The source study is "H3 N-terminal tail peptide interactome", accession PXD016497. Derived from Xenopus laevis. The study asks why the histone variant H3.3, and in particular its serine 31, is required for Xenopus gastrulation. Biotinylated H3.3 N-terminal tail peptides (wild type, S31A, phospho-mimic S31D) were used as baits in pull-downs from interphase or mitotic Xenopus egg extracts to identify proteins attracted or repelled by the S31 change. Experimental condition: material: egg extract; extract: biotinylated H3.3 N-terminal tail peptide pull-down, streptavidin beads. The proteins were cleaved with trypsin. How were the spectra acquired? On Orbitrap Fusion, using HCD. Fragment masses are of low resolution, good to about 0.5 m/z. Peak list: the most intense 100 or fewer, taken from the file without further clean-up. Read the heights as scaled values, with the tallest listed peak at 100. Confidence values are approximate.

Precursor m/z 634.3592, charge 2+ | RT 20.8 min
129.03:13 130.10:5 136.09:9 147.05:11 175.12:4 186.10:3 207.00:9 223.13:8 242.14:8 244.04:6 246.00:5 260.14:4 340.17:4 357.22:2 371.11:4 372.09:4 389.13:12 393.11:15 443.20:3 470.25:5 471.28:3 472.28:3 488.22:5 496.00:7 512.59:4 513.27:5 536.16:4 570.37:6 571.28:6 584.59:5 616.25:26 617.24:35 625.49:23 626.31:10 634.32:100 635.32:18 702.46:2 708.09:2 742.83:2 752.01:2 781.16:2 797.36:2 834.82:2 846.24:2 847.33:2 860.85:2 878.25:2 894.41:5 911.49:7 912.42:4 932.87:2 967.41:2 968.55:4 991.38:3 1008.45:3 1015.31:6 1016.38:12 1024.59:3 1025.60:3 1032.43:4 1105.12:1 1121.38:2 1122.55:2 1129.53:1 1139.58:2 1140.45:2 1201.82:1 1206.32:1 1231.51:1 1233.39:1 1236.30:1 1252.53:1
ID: QDLNGRPLNIK, 99%
Modified residues: none
Precursor mass error: -0.5 ppm
Matched intensity: 24%
Bond coverage: 8 of 10
Protein: MGC131089 protein (myef2.L, Q32NK0)
Protein's organism: Xenopus laevis
Observed mass: 1266.704 Da
Peaks accounted for:
129.03: y1-H2O
147.05: y1
242.14: y2-H2O
244.04: b2
260.14: y2
340.17: b3-NH3
443.20: a4
470.25: y4-NH3
570.37: y10^2
625.49: p-H2O^2
781.16: b7
797.36: y7
894.41: b8
911.49: y8
912.42: y8 M+1
991.38: b9-NH3
1008.45: b9
1024.59: y9
1139.58: y10
1140.45: y10 M+1